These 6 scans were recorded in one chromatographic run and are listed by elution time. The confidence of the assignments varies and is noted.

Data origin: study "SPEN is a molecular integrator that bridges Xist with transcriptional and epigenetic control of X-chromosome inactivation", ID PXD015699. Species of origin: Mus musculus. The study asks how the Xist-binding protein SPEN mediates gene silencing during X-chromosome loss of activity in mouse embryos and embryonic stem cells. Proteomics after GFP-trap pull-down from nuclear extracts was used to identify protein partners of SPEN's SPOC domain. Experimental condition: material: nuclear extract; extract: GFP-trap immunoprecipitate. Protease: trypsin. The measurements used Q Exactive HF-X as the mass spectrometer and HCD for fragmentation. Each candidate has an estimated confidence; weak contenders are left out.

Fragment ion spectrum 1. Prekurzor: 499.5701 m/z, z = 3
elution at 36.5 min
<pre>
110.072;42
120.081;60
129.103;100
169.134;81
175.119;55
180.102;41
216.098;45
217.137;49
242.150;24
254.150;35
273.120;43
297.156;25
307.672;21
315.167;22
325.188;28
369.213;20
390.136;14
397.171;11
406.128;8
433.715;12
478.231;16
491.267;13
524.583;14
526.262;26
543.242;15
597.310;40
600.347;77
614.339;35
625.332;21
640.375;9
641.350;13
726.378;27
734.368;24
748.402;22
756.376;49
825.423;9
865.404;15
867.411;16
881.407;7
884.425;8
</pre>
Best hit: LM[+15.9949]EEIMSEKENK, probability 0.25; alternatively NTGDHFVLYMGSR, probability 0.20
Marked peaks for the first candidate:
<pre>
110.072;42 <unassigned>
120.081;60 <unassigned>
129.103;100 <y1-H2O+>
169.134;81 <unassigned>
175.119;55 <unassigned>
180.102;41 <unassigned>
216.098;45 <unassigned>
217.137;49 <unassigned>
242.150;24 <unassigned>
254.150;35 <unassigned>
273.120;43 <unassigned>
297.156;25 <unassigned>
307.672;21 <unassigned>
315.167;22 <y5-H2O++>
325.188;28 <unassigned>
369.213;20 <unassigned>
390.136;14 <unassigned>
397.171;11 <unassigned>
406.128;8 <unassigned>
433.715;12 <unassigned>
478.231;16 <unassigned>
491.267;13 <unassigned>
524.583;14 <unassigned>
526.262;26 <unassigned>
543.242;15 <unassigned>
597.310;40 <unassigned>
600.347;77 <unassigned>
614.339;35 <unassigned>
625.332;21 <unassigned>
640.375;9 <unassigned>
641.350;13 <unassigned>
726.378;27 <unassigned>
734.368;24 <y6+>
748.402;22 <unassigned>
756.376;49 <unassigned>
825.423;9 <unassigned>
865.404;15 <y7+>
867.411;16 <unassigned>
881.407;7 <unassigned>
884.425;8 <unassigned>
</pre>

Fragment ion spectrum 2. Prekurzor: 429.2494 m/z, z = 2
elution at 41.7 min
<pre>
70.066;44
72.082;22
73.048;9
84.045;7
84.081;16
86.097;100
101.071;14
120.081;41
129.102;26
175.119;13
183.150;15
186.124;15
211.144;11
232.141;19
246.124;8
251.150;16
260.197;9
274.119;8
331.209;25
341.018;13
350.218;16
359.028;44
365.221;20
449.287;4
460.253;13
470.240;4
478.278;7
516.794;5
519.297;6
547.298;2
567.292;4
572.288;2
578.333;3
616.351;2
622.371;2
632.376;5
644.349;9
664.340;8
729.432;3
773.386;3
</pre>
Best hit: GAPLMQKI, probability 0.80
Marked peaks:
<pre>
70.066;44 <P immonium>
72.082;22 <unassigned>
73.048;9 <unassigned>
84.045;7 <Q-NH3 immonium>
84.081;16 <K-NH3 immonium>
86.097;100 <L/I immonium>
101.071;14 <a2+>
120.081;41 <unassigned>
129.102;26 <unassigned>
175.119;13 <unassigned>
183.150;15 <unassigned>
186.124;15 <unassigned>
211.144;11 <unassigned>
232.141;19 <unassigned>
246.124;8 <unassigned>
251.150;16 <unassigned>
260.197;9 <y2+>
274.119;8 <unassigned>
331.209;25 <unassigned>
341.018;13 <unassigned>
350.218;16 <unassigned>
359.028;44 <unassigned>
365.221;20 <y6++>
449.287;4 <unassigned>
460.253;13 <unassigned>
470.240;4 <b5+>
478.278;7 <unassigned>
516.794;5 <unassigned>
519.297;6 <y4+>
547.298;2 <unassigned>
567.292;4 <unassigned>
572.288;2 <unassigned>
578.333;3 <unassigned>
616.351;2 <unassigned>
622.371;2 <unassigned>
632.376;5 <y5+>
644.349;9 <unassigned>
664.340;8 <unassigned>
729.432;3 <y6+>
773.386;3 <unassigned>
</pre>
Further peaks fit a co-eluting peptide: LHVVENDFVGR (3+, m/z 428.89): y1+ 175.119, y2+ 232.141, b2+ 251.150, y3+ 331.209, b3+ 350.218, b4+ 449.287, y4+ 478.278, b5+ 578.333

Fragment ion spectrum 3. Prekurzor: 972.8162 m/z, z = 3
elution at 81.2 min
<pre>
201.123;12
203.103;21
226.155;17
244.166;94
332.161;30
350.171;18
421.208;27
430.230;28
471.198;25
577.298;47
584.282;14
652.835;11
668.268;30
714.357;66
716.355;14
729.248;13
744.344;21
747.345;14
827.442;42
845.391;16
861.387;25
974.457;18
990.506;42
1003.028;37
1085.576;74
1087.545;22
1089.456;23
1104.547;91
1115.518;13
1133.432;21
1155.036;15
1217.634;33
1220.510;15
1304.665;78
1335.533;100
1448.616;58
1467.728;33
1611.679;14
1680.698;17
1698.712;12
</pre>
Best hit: no reliable match
Part of the spectrum fits: TTFAWHTEDMDLYSINYLHFGEPK (3+, m/z 972.45): b2+ 203.103, y2+ 244.166, b3+ 350.171, b4+ 421.208, y4+ 430.230, y5+ 577.298, y6+ 714.357, b6+ 744.344, y7+ 827.442, b7+ 845.391, y8+ 990.506, y9+ 1104.547, y10+ 1217.634, b10+ 1220.510, y11+ 1304.665, b11+ 1335.533, b12+ 1448.616, y12+ 1467.728, b13+ 1611.679, b14+ 1698.712

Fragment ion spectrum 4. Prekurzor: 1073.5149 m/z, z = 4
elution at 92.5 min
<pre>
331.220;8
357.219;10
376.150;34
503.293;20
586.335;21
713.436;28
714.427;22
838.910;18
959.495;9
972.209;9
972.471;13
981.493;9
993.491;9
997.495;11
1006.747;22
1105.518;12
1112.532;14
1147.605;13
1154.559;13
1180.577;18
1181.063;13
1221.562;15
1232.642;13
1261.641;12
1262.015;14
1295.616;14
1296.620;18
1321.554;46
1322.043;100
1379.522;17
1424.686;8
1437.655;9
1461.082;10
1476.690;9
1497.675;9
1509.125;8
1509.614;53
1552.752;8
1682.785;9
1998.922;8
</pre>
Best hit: [-17.0265]-QYTMELERLYLQMWEHYAAGNKPDHMIKPVEVTESA, probability 0.60
Marked peaks:
<pre>
331.220;8 <unassigned>
357.219;10 <unassigned>
376.150;34 <b3+>
503.293;20 <unassigned>
586.335;21 <unassigned>
713.436;28 <unassigned>
714.427;22 <unassigned>
838.910;18 <unassigned>
959.495;9 <y9+>
972.209;9 <unassigned>
972.471;13 <unassigned>
981.493;9 <unassigned>
993.491;9 <unassigned>
997.495;11 <y19++>
1006.747;22 <unassigned>
1105.518;12 <unassigned>
1112.532;14 <unassigned>
1147.605;13 <unassigned>
1154.559;13 <unassigned>
1180.577;18 <unassigned>
1181.063;13 <unassigned>
1221.562;15 <unassigned>
1232.642;13 <unassigned>
1261.641;12 <unassigned>
1262.015;14 <unassigned>
1295.616;14 <b32+++>
1296.620;18 <unassigned>
1321.554;46 <unassigned>
1322.043;100 <unassigned>
1379.522;17 <unassigned>
1424.686;8 <unassigned>
1437.655;9 <unassigned>
1461.082;10 <unassigned>
1476.690;9 <unassigned>
1497.675;9 <unassigned>
1509.125;8 <unassigned>
1509.614;53 <unassigned>
1552.752;8 <y14+>
1682.785;9 <b13+>
1998.922;8 <unassigned>
</pre>

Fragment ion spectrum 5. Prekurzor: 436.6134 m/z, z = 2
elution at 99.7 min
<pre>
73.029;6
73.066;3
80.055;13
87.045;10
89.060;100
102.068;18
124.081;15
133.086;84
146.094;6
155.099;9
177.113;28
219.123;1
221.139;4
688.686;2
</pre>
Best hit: unknown

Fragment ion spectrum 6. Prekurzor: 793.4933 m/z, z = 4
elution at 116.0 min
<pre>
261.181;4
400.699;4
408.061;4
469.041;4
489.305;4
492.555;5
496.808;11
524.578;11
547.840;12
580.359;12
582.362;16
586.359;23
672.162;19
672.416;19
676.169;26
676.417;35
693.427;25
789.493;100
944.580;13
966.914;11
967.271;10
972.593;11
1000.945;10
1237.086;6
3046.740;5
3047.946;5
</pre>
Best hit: unknown